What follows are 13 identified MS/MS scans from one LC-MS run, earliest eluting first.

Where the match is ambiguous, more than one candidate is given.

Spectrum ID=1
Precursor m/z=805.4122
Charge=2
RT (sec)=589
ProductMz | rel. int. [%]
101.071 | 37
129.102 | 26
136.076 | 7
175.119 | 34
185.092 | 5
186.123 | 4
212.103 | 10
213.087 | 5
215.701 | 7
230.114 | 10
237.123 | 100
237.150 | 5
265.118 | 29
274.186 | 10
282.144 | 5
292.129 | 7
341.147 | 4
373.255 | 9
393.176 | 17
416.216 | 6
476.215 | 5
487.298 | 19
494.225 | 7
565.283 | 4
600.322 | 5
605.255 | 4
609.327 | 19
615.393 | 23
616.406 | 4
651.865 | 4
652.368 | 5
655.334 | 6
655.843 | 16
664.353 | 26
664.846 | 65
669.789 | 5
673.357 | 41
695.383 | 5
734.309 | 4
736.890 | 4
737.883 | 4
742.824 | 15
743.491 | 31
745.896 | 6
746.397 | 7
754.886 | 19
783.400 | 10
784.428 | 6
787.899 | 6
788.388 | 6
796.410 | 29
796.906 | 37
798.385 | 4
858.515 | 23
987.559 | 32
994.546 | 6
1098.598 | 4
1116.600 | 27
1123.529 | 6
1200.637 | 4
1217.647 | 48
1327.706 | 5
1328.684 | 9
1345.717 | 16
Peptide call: TYQTEEDKKNVVR
Confidence: very high
Formula: C68H112N20O25
Monoisotopic mass: 1608.8107 Da
Order taken from the database: none
Fragment annotation:
237.12,a2
664.85,y11-NH3^2
1217.65,y10
673.36,y11^2
796.91,precursor-NH3^2
101.07,Imm-Q
175.12,y1
987.56,y8
743.49,y6
796.41,precursor-H2O^2
265.12,b2
1116.60,y9
664.35,y11-H2O^2
615.39,y5
858.52,y7
487.30,y4
609.33,y10^2
754.89,y12^2
393.18,b3
1345.72,y11
230.11,int. QT
274.19,y2
212.10,int. QT-H2O
1328.68,y11-NH3
373.26,y3
292.13,int. YQ
494.23,b4
136.08,Imm-Y
1123.53,b9
476.22,b4-H2O
600.32,y10-H2O^2
1327.71,y11-H2O
605.26,b5-H2O
1098.60,y9-H2O

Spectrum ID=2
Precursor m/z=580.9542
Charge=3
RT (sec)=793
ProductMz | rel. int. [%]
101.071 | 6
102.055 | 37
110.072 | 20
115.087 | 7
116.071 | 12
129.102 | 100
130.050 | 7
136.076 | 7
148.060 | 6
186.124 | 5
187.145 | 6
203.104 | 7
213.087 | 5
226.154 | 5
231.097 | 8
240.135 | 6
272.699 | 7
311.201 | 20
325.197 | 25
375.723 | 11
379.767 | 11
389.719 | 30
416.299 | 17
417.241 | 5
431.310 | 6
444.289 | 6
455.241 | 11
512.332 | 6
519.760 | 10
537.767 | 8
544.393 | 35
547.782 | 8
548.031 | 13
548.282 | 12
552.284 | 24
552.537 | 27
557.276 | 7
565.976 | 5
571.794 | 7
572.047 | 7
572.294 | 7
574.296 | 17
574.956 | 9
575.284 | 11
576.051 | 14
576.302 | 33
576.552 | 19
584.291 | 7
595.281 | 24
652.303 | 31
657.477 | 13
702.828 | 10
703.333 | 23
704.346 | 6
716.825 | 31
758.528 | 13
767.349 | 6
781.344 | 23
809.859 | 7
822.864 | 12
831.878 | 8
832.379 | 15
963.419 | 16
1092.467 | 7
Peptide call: RKVQHEMEEAQERA
Confidence: high
Formula: C70H117N25O25S
Monoisotopic mass: 1739.8373 Da
Order taken from the database: R1-Q4, A10-A14
Fragment annotation:
102.06,Imm-E
389.72,b6^2
325.20,b5^2
703.33,y6
110.07,Imm-H
574.30,y5
963.42,y8
832.38,y7
455.24,b7^2
575.28,precursor-NH3^3
519.76,b8^2
574.96,precursor-H2O^3
1092.47,y9
584.29,b9^2
557.28,y5-NH3
101.07,Imm-Q
512.33,b4

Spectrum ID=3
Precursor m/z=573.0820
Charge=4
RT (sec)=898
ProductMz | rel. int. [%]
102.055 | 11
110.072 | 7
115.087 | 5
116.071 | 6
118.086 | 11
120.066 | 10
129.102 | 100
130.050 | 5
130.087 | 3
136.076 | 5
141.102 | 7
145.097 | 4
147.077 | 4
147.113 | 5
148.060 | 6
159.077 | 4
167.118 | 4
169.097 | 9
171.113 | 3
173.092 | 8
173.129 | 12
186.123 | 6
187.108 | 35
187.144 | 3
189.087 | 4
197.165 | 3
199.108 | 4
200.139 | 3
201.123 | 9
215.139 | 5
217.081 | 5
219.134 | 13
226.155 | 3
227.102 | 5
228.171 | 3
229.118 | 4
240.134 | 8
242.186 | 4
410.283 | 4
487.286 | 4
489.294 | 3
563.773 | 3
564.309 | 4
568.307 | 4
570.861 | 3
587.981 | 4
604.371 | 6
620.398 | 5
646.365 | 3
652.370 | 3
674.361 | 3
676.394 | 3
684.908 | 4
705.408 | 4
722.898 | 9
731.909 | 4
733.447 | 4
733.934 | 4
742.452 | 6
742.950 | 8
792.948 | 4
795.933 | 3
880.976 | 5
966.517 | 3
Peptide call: KLVKKEGGKATVETDTGKTVTV
Confidence: high
Formula: C99H177N27O34
Monoisotopic mass: 2288.2951 Da
Order taken from the database: K1-L2, V3-T11, T14-D15, G17-V20
Fragment annotation:
219.13,y2
118.09,y1
102.06,Imm-E
201.12,y2-H2O
604.37,y6
620.40,b12^2
705.41,y7
242.19,b2
684.91,b13^2
792.95,b15^2
966.52,y19-NH3^2
676.39,b13-NH3^2
570.86,b11^2

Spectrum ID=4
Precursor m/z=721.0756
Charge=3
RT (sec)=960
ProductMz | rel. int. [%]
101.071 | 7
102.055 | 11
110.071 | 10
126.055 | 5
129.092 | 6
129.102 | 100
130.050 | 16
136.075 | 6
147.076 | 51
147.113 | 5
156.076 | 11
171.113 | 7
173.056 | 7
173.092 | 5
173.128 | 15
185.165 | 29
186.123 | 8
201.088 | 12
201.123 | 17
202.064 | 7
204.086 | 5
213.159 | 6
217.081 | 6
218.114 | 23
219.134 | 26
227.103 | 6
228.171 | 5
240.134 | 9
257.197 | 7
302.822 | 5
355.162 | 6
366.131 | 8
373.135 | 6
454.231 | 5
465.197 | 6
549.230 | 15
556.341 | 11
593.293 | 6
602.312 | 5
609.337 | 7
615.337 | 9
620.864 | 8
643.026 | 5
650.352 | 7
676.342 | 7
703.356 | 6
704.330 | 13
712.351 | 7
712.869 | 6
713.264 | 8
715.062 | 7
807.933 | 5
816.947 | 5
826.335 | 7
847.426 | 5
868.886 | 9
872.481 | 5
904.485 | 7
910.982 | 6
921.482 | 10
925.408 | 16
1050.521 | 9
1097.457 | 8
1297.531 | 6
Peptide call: LVKKEGGKATVETDTGKTVTV
Confidence: high
Formula: C93H165N25O33
Monoisotopic mass: 2160.2002 Da
Order taken from the database: L1-V2, K4-V11, T13-G16, K17-V19, T20-V21
Fragment annotation:
185.17,a2
219.13,y2
201.12,y2-H2O
556.34,b11^2
102.06,Imm-E
921.48,y9
1050.52,y10
620.86,b12^2
650.35,y19^3
715.06,precursor-H2O^3
213.16,b2
910.98,y18^2
807.93,b16^2

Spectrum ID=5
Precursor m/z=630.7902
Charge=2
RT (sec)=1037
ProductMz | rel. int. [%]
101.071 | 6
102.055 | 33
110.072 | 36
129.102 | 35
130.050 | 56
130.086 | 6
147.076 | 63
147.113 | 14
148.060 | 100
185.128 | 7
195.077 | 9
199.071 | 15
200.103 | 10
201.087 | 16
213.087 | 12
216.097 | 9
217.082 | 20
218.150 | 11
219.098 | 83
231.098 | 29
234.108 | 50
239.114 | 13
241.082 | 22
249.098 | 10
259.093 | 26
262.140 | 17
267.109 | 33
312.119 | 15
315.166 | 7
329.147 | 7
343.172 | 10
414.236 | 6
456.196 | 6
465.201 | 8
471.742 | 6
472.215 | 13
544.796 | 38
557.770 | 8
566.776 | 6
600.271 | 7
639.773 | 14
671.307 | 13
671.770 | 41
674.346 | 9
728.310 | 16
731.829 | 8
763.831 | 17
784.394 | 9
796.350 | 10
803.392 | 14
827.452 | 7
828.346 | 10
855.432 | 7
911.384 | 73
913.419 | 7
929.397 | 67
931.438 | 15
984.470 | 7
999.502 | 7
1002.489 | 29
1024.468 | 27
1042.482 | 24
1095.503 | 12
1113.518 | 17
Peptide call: EEAQERADIAE
Confidence: very high
Formula: C50H81N15O23
Monoisotopic mass: 1259.5630 Da
Order taken from the database: A3-Q4, R6-D8
Fragment annotation:
148.06,y1
219.10,y2
911.38,b8-H2O
929.40,b8
130.05,y1-H2O
102.06,a1
1002.49,y9
231.10,a2
1024.47,b9-H2O
259.09,b2
1042.48,b9
241.08,b2-H2O
1113.52,b10
201.09,y2-H2O
312.12,b3-H2O
803.39,y7
472.22,int. ERAD
1095.50,b10-H2O
343.17,int. RAD
200.10,int. AQ
674.35,y6
465.20,b8^2
185.13,int. IA
329.15,int. EAQ
984.47,y9-H2O
101.07,Imm-Q
456.20,b8-H2O^2

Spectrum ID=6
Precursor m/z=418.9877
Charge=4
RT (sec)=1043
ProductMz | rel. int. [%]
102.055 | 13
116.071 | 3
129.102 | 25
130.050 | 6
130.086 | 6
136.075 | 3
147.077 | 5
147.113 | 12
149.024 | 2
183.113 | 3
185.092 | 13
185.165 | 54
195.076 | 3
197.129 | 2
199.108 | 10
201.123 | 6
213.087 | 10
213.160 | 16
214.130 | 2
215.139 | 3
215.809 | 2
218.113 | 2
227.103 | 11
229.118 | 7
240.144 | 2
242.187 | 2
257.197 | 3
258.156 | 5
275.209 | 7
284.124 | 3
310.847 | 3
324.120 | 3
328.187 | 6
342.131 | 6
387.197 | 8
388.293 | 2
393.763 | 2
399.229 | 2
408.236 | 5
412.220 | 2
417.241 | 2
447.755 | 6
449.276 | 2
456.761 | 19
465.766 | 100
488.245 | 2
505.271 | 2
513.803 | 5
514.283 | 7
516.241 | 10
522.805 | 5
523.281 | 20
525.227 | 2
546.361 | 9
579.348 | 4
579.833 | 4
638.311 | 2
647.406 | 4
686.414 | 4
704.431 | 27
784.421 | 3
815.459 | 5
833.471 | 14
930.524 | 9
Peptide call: RTEELEEAKKKLAQ
Confidence: high
Formula: C71H125N21O25
Monoisotopic mass: 1671.9155 Da
Order taken from the database: R1-T2, A8-L12
Fragment annotation:
102.06,Imm-E
516.24,b4
387.20,b3
130.05,y1-NH3
258.16,b2
522.81,y9^2
147.08,y1
513.80,y9-H2O^2
579.35,y10^2
393.76,y7^2
218.11,y2
240.14,b2-H2O
488.25,a4
449.28,y8-H2O^2

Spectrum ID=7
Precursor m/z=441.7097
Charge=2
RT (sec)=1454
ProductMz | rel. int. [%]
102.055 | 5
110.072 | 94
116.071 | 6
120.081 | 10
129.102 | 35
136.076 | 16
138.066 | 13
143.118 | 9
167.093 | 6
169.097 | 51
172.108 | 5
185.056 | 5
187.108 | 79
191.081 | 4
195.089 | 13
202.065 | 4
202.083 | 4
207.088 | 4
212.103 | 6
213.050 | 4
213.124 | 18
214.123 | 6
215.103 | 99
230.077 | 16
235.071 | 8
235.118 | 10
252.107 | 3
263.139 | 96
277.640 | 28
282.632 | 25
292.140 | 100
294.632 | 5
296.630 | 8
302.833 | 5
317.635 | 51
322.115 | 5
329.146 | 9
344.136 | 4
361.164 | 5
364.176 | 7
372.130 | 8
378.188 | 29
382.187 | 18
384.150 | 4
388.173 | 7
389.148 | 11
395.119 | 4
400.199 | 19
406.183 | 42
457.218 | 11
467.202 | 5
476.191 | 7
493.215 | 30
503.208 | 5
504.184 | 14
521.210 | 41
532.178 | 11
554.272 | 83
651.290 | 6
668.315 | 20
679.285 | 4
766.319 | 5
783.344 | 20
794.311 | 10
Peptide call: VDNPGHPF
Confidence: very high
Formula: C40H55N11O12
Monoisotopic mass: 881.4032 Da
Order taken from the database: P7-F8
Fragment annotation:
292.14,int. PGH
215.10,b2
263.14,y2
110.07,Imm-H
554.27,y5
187.11,a2
406.18,int. NPGH
277.64,y5^2
783.34,y7
668.32,y6
400.20,y3
382.19,y3-H2O
230.08,int. DN
195.09,int. GH
457.22,y4
120.08,Imm-F
235.12,int. HP
329.15,b3
651.29,y6-NH3
167.09,int. GH-CO
212.10,int. NP
766.32,y7-NH3
202.08,int. DN-CO
384.15,int. DNPG

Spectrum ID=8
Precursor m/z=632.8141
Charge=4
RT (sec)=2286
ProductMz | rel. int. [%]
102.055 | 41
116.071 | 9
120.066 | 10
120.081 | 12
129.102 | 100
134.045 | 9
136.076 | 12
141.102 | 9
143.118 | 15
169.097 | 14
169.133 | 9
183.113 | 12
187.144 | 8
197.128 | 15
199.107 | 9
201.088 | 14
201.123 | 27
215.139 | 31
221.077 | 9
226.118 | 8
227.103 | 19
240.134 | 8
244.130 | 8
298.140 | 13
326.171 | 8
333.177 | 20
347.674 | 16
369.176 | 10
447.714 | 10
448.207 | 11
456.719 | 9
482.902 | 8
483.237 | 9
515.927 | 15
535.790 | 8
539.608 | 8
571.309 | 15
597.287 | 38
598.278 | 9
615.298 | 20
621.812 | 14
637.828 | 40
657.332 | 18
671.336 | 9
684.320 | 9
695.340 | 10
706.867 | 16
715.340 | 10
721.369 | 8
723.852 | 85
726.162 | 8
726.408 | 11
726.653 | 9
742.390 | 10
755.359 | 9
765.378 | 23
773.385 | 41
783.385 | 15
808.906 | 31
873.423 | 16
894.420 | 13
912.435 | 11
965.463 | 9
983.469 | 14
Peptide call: EVKEEPAEAVGDWRKNIEDKAD
Confidence: high
Formula: C108H170N30O40
Monoisotopic mass: 2527.2191 Da
Order taken from the database: E1-E5, P6-A7, W13-E18, K20-A21
Fragment annotation:
723.85,y12^2
773.39,y13^2
102.06,a1
637.83,y10^2
597.29,b5-H2O
808.91,y14^2
201.12,a2
765.38,b7-H2O
333.18,y3
615.30,b5
227.10,int. EP
873.42,y15^2
347.67,b6-H2O^2
515.93,y13^3
783.39,b7
983.47,b9
201.09,int. AE
169.10,int. PA
894.42,b8-H2O
298.14,int. EPA
448.21,y4
912.44,b8
715.34,y12-NH3^2
695.34,y11^2
447.71,b8-H2O^2
369.18,int. PAEA
598.28,b5-NH3
456.72,b8^2
134.05,y1
483.24,b9-H2O^2
965.46,b9-H2O
199.11,int. EP-CO
141.10,int. PA-CO
244.13,int. DK
482.90,y12^3
539.61,y14^3

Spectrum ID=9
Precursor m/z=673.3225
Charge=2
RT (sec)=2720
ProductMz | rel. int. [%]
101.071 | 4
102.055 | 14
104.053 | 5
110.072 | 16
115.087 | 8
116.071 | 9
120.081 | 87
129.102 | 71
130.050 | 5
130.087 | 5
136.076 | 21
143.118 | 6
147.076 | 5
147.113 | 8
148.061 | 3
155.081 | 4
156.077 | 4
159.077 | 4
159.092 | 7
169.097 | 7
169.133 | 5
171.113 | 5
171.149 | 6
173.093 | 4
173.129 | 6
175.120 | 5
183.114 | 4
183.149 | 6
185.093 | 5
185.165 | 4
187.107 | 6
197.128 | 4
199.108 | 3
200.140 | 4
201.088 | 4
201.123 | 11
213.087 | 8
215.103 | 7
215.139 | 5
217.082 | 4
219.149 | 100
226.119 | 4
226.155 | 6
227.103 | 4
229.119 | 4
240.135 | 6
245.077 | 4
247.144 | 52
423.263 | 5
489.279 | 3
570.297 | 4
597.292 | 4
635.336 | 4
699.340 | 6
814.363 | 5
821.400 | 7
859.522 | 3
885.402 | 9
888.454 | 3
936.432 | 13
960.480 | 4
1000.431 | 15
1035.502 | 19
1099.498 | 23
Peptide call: FVVDADEM[Oxidation]YLK
Confidence: very high
Formula: C61H92N12O20S
Monoisotopic mass: 1344.6272 Da
Order taken from the database: F1-V2, Y9-L10
Fragment annotation:
219.15,a2
120.08,Imm-F
129.10,y1-H2O
247.14,b2
1099.50,y9
136.08,Imm-Y
1035.50,y9-CH4SO
1000.43,y8
102.06,Imm-E
936.43,y8-CH4SO
885.40,y7
147.11,y1
821.40,y7-CH4SO
215.10,int. VD
187.11,int. VD-CO
699.34,y5
104.05,Imm-M
130.09,y1-NH3
423.26,y3
814.36,y6
570.30,y4
217.08,int. DE-CO
245.08,int. DE
635.34,y5-CH4SO

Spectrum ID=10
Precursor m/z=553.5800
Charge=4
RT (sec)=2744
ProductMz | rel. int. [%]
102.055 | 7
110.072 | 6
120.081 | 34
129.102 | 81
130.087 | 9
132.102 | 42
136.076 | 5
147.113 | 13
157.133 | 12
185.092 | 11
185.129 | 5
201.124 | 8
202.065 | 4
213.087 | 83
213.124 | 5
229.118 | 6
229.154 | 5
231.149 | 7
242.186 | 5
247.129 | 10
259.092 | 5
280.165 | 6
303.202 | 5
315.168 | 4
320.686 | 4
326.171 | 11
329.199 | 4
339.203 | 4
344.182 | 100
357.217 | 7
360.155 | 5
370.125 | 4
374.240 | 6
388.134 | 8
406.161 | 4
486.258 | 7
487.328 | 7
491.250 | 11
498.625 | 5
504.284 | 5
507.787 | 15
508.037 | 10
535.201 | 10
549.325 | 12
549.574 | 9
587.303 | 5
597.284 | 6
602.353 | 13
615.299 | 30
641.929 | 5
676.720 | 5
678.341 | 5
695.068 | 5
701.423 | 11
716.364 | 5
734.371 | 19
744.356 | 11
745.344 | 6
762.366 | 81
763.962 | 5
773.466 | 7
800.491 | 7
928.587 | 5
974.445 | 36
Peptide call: KADKEIEDLKIKVVDLAGVK
Confidence: high
Formula: C99H175N25O31
Monoisotopic mass: 2210.2886 Da
Order taken from the database: A2-D3, K4-I6, E7-D8, L9-I11, G18-V19
Fragment annotation:
129.10,y1-H2O
602.35,y6
147.11,y1
549.33,precursor-NH3^4
701.42,y7
130.09,y1-NH3
549.57,precursor-NH3^4+i
800.49,y8
357.22,y4-NH3
102.06,Imm-E
487.33,y5
374.24,y4
303.20,y3
695.07,y19^3
763.96,y14^2
229.15,y2-NH3
641.93,y12^2
928.59,y9
315.17,b3

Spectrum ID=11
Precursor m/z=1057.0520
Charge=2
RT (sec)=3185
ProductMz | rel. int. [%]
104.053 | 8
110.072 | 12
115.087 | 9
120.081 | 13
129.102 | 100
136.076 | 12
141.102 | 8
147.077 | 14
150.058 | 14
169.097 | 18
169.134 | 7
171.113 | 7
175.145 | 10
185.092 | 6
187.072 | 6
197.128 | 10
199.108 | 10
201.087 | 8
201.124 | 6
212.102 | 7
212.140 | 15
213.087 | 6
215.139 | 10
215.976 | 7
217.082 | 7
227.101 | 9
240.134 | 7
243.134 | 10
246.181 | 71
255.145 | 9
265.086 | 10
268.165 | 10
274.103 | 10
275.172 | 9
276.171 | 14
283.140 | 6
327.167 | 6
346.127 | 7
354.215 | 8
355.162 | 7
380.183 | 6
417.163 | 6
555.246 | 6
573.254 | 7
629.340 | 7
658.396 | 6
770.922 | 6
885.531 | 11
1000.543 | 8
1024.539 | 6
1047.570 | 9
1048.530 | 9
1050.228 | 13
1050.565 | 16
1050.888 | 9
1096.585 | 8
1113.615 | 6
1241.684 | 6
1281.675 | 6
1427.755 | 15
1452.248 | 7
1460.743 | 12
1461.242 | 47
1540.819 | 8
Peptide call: ADSVAELGEQIDNLQRVKQ
Confidence: very high
Formula: C88H149N27O33
Monoisotopic mass: 2112.0811 Da
Order taken from the database: A1-D2, V4-E6, G8-E9, Q10-I11, N13-L14, Q15-V17
Fragment annotation:
1427.76,y12
147.08,y1
885.53,y7
274.10,b3
275.17,y2
1048.53,precursor-NH3^2
1000.54,y8
1540.82,y13
573.25,b6
355.16,b4-H2O
658.40,y5
187.07,b2
555.25,b6-H2O
1241.68,y10
770.92,y13^2

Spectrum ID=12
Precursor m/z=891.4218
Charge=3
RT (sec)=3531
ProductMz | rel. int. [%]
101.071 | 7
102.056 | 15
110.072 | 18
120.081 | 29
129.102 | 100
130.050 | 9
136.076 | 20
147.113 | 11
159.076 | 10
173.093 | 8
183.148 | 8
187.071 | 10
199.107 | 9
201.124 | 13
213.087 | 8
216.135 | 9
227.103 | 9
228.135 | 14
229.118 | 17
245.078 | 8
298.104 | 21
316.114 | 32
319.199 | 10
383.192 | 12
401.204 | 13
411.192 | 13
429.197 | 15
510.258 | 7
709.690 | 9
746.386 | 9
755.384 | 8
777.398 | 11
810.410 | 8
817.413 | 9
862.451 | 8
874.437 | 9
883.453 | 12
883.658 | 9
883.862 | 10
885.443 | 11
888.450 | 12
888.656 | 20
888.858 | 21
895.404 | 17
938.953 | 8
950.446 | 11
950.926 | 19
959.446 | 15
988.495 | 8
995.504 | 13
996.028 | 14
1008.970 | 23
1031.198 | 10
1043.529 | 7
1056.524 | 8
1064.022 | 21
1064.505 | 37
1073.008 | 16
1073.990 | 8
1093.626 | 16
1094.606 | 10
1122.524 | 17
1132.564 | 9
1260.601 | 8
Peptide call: EADLVQVQGEVEDSVQEARNAEEK
Confidence: high
Formula: C109H178N32O46
Monoisotopic mass: 2671.2573 Da
Order taken from the database: E1-D3, G9-D13, S14-E17, R19-E23
Fragment annotation:
129.10,y1-H2O
1064.51,y19-NH3^2
316.11,b3
1008.97,y18^2
298.10,b3-H2O
1064.02,y19-H2O^2
950.93,y17-NH3^2
895.40,y16^2
1122.52,y20^2
1073.01,y19^2
959.45,y17^2
102.06,a1
429.20,b4
401.20,a4
411.19,b4-H2O
883.45,b8
147.11,y1
950.45,y17-H2O^2
746.39,y6
817.41,y7
1056.52,y9-H2O
755.38,b7
1260.60,y11
173.09,a2
510.26,b5-H2O
101.07,Imm-Q

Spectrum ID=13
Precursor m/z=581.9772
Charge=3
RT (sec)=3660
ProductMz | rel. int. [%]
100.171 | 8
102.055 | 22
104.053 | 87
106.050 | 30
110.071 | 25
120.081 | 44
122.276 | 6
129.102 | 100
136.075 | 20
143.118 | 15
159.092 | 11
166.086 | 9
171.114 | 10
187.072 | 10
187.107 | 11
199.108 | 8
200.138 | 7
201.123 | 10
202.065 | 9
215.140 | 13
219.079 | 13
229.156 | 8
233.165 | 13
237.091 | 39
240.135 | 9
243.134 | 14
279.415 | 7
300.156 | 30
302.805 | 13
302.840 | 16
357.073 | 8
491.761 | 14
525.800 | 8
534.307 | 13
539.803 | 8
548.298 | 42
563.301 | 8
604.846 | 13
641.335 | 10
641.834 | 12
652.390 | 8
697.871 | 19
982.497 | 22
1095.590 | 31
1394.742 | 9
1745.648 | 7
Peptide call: AKVIHDNFGIIEGLMS
Confidence: high
Formula: C78H126N20O23S
Monoisotopic mass: 1742.9025 Da
Order taken from the database: A1-K2, V3-G9, E12-G13
Fragment annotation:
104.05,Imm-M
120.08,Imm-F
548.30,b10^2
237.09,y2
1095.59,b10
300.16,int. IEG
106.05,y1
110.07,Imm-H
982.50,b9
102.06,Imm-E
697.87,b13^2
143.12,int. GI-CO
243.13,int. IE
491.76,b9^2
215.14,int. IE-CO
604.85,b11^2
219.08,y2-H2O
187.07,int. EG
171.11,int. GI
1394.74,b13
200.14,b2

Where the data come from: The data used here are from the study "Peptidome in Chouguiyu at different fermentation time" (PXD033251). Taxonomy: Siniperca chuatsi. Sample conditions: material: fermented fish (Chouguiyu); treatment: spontaneous fermentation; time: 8 days fermentation; extract: peptide extract (0.01 M HCl, ethanol deproteinised). Take into account that no protease digestion was applied to these peptides. Acquisition details: instrument Q Exactive HF, fragmentation HCD.